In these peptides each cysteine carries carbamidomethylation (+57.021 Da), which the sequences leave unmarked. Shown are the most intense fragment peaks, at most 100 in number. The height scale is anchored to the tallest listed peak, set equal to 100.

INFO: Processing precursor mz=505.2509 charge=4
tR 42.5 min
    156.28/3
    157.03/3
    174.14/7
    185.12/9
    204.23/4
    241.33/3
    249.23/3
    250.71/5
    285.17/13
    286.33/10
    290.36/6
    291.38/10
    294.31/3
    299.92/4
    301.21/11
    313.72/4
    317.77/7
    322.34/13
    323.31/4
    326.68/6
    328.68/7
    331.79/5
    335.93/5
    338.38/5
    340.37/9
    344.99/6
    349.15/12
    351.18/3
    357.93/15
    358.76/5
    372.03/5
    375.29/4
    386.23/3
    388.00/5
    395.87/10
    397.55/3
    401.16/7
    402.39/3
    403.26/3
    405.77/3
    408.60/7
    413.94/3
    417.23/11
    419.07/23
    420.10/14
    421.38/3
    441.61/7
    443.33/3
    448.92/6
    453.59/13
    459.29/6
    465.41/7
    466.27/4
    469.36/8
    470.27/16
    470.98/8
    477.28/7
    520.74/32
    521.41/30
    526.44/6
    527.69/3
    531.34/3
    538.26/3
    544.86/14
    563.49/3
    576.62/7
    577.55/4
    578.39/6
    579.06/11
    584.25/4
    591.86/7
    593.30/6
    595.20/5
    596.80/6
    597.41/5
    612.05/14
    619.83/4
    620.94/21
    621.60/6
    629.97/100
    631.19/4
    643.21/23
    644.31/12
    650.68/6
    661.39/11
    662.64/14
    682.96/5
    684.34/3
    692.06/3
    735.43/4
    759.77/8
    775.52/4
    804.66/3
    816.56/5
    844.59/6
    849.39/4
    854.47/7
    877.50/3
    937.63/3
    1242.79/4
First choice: ALTTNCVW(diox)TIEMKPGHK (probable)
PTMs: dioxidation on W8; Theoretical neutral mass: 2016.9761 Da; Mass error: -0.8 ppm; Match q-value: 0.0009; Precursor neutral mass: 2016.974 Da
Explained peaks:
185.12 b2
349.15 y6^2+
453.59 y11^3+
470.27 y8^2+
520.74 y9^2+
544.86 y13^3+
612.05 y15^3+
620.94 y10-H2O^2+
629.97 y10^2+
643.21 b6-H2O
644.31 b6-H2O 13C
661.39 b6 or b11^2+
759.77 y12^2+
816.56 y13^2+

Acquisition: Organism of origin: Sus scrofa domesticus. Recorded for this sample: strain: Pietrain; material: ejaculated spermatozoa; health: mature fertile; fraction: gel band 16; extract: SDS extraction, SDS-PAGE in-gel tryptic digest. Protein cleavage by trypsin. Recorded with CID fragmentation (instrument: LTQ Orbitrap Velos). MS2 resolution: low (0.5 m/z tolerance).